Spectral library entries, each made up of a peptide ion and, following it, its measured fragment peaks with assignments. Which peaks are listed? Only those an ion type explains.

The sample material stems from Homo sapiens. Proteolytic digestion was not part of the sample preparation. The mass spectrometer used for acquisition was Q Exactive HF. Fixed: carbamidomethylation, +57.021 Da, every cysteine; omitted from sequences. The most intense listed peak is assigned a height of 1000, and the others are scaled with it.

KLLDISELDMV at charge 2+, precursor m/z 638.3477
104.05=288 <imm M>
118.09=108 <y1>
201.12=28 <int IS>
217.08=27 <int SE>
219.08=61 <int DM-28>
229.12=56 <int LD>
242.19=11 <b2>
247.07=39 <int DM>
249.13=121 <y2>
337.26=14 <b3-18>
342.20=12 <int LLD>
355.27=41 <b3>
445.19=56 <int DISE>
452.29=29 <b4-18>
470.30=56 <b4>
583.38=152 <b5>
670.41=32 <b6>
781.44=28 <b7-18>
799.46=238 <b7>
912.54=114 <b8>
1027.57=1000 <b9>
1158.60=108 <b10>
Confidence: very high, 99%

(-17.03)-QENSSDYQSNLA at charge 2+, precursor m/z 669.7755
101.07=173 <imm Q>
136.08=582 <imm Y>
174.09=122 <int NS-28>
184.07=177 <int NS-18>
200.14=148 <int NL-28>
202.08=304 <int NS>
203.14=274 <y2>
213.09=136 <a2>
216.10=146 <int QS>
228.14=98 <int NL>
241.08=364 <b2>
292.13=174 <int YQ>
315.17=187 <int SNL>
330.14=80 <int QSN>
337.11=102 <b3-18>
355.12=856 <b3>
414.16=237 <a4>
424.15=505 <b4-18>
442.16=1000 <b4>
443.23=81 <int QSNL>
511.18=154 <b5-18>
514.26=84 <y5-18>
529.19=110 <b5>
626.21=222 <b6-18>
627.19=205 <b6-17>
644.22=418 <b6>
807.28=226 <b7>
Confidence: very high, 99%